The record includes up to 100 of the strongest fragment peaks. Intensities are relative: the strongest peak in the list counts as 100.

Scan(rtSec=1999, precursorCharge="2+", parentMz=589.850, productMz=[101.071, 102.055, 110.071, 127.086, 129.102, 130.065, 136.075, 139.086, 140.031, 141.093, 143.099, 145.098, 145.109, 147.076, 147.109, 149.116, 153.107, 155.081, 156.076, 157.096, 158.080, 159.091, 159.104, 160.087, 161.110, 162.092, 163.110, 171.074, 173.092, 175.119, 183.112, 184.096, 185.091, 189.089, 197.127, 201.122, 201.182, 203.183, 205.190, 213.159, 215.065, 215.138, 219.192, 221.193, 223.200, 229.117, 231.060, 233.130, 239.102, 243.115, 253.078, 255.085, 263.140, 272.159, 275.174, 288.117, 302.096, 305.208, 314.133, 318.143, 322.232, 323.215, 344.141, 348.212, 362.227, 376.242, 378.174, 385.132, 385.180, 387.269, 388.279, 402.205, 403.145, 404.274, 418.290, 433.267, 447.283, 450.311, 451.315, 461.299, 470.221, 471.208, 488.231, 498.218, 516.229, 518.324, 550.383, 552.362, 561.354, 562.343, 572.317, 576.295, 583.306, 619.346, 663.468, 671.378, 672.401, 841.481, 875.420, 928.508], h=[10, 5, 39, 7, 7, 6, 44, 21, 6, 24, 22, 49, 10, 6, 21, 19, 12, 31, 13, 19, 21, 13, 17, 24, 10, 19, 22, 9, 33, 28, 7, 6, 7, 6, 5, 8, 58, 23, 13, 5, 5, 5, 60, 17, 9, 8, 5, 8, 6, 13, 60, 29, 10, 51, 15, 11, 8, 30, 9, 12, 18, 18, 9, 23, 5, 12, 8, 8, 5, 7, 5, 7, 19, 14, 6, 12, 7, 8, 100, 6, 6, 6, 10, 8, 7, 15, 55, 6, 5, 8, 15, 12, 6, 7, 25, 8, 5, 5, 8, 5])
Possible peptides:
1. TADDLLVK[+304.2054] | confident, 99%
Modified residues: an iTRAQ 8-plex tag on K8
Molecular formula: C45[13C]7H91N12[15N]O17
Monoisotopic mass: 1177.6861 Da
Bond coverage: 6 of 7
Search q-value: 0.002
Residues the ladder does not order: T1-A2
Marked peaks:
a2	145.098
b2-H2O	155.081
b2	173.092
b3	288.117
internal ADD	302.096
internal DDL	344.141
b4-H2O	385.132
b4	403.145
y1	451.315
a5	488.231
b5-H2O	498.218
b5	516.229
y2	550.383
y3	663.468

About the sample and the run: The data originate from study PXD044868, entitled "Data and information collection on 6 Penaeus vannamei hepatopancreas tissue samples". The sample comes from Penaeus vannamei. Protease used: trypsin. The data come from Q Exactive HF.